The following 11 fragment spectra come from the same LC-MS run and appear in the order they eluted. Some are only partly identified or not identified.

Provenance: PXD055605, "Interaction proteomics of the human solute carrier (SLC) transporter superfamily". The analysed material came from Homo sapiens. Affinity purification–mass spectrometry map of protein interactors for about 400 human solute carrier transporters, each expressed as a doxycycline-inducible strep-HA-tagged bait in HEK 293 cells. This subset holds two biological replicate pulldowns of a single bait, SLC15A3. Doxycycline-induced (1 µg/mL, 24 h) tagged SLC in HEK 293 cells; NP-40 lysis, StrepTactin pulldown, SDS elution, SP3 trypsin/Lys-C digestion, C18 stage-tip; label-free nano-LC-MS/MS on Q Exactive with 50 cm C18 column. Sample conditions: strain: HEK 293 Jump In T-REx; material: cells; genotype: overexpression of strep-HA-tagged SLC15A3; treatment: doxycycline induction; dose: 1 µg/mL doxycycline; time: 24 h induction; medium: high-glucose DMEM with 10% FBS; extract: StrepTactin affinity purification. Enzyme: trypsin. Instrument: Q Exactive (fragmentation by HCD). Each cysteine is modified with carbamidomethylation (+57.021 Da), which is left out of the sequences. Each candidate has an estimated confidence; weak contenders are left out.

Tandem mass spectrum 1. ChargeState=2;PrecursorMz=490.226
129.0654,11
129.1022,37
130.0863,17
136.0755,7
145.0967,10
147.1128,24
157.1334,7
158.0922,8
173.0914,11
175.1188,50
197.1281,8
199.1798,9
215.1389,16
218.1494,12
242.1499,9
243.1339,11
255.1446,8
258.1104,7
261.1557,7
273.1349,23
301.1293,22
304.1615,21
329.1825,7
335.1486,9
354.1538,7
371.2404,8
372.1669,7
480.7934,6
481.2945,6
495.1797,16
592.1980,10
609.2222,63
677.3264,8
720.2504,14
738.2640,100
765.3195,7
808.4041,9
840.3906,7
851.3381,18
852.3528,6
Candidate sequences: no reliable match

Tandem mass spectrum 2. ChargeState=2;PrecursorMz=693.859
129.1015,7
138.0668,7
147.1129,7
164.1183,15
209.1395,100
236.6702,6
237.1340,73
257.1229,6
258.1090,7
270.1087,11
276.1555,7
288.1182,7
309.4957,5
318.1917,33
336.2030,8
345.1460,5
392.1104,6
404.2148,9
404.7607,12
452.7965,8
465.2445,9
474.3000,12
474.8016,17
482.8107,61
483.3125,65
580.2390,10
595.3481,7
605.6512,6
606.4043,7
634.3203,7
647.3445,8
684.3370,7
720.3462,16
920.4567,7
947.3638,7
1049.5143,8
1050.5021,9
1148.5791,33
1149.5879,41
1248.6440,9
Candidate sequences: no confident match

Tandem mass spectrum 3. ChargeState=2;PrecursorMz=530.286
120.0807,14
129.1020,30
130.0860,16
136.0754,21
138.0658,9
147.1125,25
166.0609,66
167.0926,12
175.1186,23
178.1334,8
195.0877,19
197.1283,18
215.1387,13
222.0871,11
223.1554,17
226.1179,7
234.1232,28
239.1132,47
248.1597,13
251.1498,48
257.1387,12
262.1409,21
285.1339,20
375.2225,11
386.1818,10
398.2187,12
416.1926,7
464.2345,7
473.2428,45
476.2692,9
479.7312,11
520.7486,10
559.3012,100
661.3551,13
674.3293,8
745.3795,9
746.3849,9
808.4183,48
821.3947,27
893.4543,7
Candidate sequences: unidentified

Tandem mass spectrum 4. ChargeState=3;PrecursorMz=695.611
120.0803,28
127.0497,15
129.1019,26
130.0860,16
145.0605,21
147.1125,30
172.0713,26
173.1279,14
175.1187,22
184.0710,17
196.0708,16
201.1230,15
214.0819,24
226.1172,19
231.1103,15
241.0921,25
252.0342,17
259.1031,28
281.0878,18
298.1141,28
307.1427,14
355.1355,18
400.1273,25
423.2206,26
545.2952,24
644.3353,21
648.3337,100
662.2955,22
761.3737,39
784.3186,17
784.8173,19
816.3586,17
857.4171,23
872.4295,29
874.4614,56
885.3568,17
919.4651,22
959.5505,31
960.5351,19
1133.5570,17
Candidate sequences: unassigned

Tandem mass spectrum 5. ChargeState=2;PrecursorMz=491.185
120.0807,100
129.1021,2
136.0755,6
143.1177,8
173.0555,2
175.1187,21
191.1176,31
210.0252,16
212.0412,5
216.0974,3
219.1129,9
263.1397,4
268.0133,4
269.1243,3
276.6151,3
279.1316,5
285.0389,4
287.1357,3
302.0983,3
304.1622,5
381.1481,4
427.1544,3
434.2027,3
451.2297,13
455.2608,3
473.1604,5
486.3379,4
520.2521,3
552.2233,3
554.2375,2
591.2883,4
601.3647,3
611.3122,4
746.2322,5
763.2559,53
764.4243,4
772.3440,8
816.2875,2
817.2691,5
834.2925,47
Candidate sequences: unknown

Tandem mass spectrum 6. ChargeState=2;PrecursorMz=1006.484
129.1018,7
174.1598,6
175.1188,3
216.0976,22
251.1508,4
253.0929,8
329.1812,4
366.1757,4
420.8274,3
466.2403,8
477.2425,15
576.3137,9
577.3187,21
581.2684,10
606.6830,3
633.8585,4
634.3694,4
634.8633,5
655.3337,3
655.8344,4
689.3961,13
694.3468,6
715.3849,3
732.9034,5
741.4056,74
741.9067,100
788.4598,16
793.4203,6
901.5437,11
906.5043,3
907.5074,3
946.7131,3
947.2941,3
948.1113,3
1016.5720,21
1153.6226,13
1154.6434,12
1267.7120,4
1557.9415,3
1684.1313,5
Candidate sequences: no confident match

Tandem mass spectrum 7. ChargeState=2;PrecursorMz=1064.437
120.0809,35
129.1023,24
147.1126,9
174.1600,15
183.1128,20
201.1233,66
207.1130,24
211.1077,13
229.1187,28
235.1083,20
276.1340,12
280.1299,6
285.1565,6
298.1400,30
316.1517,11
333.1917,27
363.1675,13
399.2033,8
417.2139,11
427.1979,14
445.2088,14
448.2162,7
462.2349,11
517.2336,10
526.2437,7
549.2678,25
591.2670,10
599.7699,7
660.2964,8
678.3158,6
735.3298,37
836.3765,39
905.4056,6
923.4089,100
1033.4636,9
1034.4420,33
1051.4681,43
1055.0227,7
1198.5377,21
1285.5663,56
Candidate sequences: no reliable match

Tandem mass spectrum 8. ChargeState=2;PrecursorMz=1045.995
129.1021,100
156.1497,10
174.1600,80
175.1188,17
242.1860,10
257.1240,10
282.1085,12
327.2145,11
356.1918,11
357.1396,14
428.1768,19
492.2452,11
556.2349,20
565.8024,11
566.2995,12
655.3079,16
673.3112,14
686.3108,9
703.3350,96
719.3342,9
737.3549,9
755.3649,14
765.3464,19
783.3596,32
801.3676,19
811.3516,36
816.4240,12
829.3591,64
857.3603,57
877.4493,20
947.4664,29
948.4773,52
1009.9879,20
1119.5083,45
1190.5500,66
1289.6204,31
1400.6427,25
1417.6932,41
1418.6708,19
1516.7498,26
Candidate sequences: unidentified

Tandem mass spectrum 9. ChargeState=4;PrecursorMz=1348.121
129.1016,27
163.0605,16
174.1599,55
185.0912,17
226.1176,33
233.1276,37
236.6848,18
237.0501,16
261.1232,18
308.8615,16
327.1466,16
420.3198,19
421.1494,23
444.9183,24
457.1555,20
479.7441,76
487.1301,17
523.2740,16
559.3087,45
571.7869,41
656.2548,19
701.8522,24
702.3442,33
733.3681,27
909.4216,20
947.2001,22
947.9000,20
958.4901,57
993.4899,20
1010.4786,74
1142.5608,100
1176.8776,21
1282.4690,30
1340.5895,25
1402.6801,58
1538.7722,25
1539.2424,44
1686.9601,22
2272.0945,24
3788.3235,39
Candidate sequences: no confident match

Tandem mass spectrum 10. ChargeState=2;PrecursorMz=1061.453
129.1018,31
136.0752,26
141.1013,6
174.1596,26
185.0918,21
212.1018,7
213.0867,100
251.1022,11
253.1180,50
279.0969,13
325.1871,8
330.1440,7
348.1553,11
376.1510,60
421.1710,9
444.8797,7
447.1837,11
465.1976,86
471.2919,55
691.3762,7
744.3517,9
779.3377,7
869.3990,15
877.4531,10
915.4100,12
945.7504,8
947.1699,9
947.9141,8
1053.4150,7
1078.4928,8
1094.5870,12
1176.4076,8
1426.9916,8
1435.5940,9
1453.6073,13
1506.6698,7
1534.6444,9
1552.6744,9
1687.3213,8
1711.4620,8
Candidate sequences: unidentified

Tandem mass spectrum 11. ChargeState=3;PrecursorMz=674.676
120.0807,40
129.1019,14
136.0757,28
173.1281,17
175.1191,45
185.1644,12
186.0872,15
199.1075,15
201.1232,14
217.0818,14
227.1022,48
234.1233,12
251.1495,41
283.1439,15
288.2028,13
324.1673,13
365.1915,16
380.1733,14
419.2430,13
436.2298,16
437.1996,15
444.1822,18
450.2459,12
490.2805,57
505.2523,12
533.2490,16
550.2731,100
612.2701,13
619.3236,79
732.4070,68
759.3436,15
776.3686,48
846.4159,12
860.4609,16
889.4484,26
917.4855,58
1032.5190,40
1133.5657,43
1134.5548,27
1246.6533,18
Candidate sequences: not identified